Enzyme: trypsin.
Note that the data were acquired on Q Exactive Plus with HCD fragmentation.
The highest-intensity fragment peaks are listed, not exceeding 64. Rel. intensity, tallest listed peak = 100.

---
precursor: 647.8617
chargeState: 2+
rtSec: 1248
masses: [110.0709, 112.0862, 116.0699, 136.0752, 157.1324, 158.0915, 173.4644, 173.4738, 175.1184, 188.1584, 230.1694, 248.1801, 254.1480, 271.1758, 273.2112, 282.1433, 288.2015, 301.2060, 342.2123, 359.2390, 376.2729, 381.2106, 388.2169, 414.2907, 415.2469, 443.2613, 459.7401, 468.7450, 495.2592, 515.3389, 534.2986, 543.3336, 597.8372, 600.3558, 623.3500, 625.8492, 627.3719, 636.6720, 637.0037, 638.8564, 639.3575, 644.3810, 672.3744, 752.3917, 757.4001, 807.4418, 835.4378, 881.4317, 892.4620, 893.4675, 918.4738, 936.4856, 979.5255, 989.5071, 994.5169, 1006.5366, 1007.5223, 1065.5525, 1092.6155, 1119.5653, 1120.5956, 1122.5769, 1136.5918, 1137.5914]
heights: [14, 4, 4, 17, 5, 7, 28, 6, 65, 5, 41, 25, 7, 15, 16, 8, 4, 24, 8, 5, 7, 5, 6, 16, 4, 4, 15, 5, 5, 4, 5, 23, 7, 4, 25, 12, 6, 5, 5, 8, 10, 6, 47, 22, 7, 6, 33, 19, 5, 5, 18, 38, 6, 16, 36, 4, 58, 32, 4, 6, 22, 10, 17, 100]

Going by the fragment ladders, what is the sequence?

The 2+ precursor ion, m/z 647.8617, has neutral mass 1293.709 Da.

y-ion series, C-terminus onward, starting at 19.018 (water plus a proton):
y1 175.1184: +156.1006 = R
y2 288.2015: +113.0831 = L/I
y3 359.2390: +71.0375 = A
y5 623.3500: +264.1110 = a gap, perhaps T + Y
y6 752.3917: +129.0417 = E
y7 881.4317: +129.0400 = E
y8 994.5169: +113.0852 = L/I
Taking the last y ion from MH+ leaves 300.20 = A with the terminal +229.16

b series, read from the N-terminus, starting from a proton (1.007):
b1 301.2060: +300.1987 = A with the terminal +229.16
b2 414.2907: +113.0847 = L/I
b3 543.3336: +129.0429 = E
b4 672.3744: +129.0408 = E
b5 835.4378: +163.0634 = Y
b6 936.4856: +101.0478 = T
b7 1007.5223: +71.0367 = A
b8 1120.5956: +113.0733 = L/I
End of the b ladder to MH+ - H2O: 156.11 = R

The peptide (tmt)-ALEEYTAIR is the match, with a theoretical mass of 1293.713 Da. Caveat: nothing in these steps tells L from I.

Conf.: confident, 99%
Fragment annotation: [(175.1184, "y1"), (288.2015, "y2"), (359.2390, "y3"), (623.3500, "y5"), (752.3917, "y6"), (881.4317, "y7"), (994.5169, "y8"), (301.2060, "b1"), (414.2907, "b2"), (543.3336, "b3"), (672.3744, "b4"), (835.4378, "b5"), (936.4856, "b6"), (1007.5223, "b7"), (1120.5956, "b8"), (158.0915, "y1-NH3"), (271.1758, "y2-NH3"), (342.2123, "y3-NH3"), (443.2613, "y4-NH3"), (918.4738, "b6-H2O"), (989.5071, "b7-H2O"), (273.2112, "a1"), (515.3389, "a3"), (644.3810, "a4"), (807.4418, "a5"), (979.5255, "a7"), (1092.6155, "a8"), (638.8564, "precursor-H2O++"), (112.0862, "immonium R-NH3"), (136.0752, "immonium Y"), (230.1694, "tag ion"), (639.3575, "precursor-H2O++ M+1")]